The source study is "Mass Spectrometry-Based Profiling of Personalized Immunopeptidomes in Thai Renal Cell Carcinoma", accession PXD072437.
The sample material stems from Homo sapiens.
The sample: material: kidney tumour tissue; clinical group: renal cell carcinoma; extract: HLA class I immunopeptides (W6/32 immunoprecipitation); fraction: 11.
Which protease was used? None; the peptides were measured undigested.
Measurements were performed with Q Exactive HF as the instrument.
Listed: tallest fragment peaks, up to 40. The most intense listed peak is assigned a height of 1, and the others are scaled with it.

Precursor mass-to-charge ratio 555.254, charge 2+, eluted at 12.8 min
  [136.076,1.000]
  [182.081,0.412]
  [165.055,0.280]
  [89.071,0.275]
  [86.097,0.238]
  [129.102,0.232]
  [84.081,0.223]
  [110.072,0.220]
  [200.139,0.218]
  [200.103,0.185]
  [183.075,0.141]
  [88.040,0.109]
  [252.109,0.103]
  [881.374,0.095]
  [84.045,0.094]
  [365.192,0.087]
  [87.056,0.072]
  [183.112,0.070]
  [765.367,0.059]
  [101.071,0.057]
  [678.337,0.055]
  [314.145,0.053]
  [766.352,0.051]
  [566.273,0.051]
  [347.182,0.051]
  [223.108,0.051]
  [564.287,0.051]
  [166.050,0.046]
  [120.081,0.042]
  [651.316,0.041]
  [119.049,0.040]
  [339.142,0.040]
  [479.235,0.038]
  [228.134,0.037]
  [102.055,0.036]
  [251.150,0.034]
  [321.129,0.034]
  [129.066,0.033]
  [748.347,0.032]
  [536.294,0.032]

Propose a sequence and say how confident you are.
#1 AQNLHNSYY (prob. 0.99)

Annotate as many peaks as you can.
136.08 is imm. Y; 182.08 is y1; 86.10 is imm. L/I; 110.07 is imm. H; 200.14 is internal-NL-CO; 200.10 is b2; 183.08 is b2-NH3; 252.11 is internal-HN; 84.05 is imm. Q-NH3; 365.19 is internal-NLH; 87.06 is imm. N; 765.37 is b7; 101.07 is imm. Q; 678.34 is b6; 314.15 is b3; 564.29 is b5; 339.14 is internal-HNS; 479.24 is internal-NLHN; 228.13 is internal-NL; 251.15 is internal-LH; 321.13 is internal-HNS-H2O; 748.35 is b7-NH3; 536.29 is a5

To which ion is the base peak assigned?
m/z 136.076 is imm. Y: the immonium ion of tyrosine.

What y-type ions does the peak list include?
y1.